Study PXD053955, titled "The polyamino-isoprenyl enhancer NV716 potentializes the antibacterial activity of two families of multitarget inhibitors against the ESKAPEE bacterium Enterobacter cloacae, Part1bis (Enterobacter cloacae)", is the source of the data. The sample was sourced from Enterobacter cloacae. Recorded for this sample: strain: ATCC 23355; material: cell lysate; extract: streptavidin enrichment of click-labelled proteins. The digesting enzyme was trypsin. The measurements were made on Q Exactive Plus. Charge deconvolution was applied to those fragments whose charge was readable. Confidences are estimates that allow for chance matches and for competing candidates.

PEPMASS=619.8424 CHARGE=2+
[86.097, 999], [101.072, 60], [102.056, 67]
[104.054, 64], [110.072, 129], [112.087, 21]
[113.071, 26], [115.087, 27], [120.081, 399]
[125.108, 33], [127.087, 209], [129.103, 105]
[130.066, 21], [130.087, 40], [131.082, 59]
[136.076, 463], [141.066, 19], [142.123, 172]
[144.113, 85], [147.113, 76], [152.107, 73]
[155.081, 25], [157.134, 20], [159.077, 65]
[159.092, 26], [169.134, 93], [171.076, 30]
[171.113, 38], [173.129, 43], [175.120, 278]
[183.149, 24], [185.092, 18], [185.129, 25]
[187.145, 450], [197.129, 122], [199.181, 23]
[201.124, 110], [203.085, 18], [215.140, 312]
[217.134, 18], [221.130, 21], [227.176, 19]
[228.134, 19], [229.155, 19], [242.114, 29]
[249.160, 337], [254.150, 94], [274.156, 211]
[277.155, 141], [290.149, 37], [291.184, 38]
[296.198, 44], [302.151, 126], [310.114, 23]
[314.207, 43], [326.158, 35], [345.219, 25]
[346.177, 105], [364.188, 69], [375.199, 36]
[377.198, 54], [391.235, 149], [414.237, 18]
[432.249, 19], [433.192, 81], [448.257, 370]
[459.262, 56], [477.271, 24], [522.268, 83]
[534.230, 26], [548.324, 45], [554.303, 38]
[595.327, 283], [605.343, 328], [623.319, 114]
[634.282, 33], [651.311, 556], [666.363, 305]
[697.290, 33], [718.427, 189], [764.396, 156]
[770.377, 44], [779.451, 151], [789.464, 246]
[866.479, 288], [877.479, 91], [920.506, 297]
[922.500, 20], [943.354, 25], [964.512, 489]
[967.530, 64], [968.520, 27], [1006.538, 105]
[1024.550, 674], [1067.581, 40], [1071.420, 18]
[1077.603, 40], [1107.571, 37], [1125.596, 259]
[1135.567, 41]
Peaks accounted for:
147.11: y1
391.24: y3
448.26: y4
595.33: y5
666.36: y6
779.45: y7
866.48: y8
967.53: y9
1024.55: y10
1125.60: y11
215.14: b2
129.10: y1-H2O
130.09: y1-NH3
277.16: y2-NH3
1006.54: y10-H2O
554.30: y11-H2O++
197.13: b2-H2O
254.15: b3-H2O
187.15: a2
127.09: int(GP-CO)
131.08: int(TG-CO)
141.07: int(TG-H2O)
155.08: int(GP)
157.13: int(LA-CO)
159.08: int(TG)
173.13: int(SL-CO)
185.13: int(LA)
201.12: int(SL)
302.15: int(FGP)
86.10: imm L/I
120.08: imm F
Peptide call: LTGTSLAFGPFK (prob. 0.99)
PTMs: none; Molecular formula: C59H91N13O16; Monoisotopic mass: 1237.6707 Da; Mass error: -0.3 ppm; Intensity explained: 50%; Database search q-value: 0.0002; Observed mass: 1237.670 Da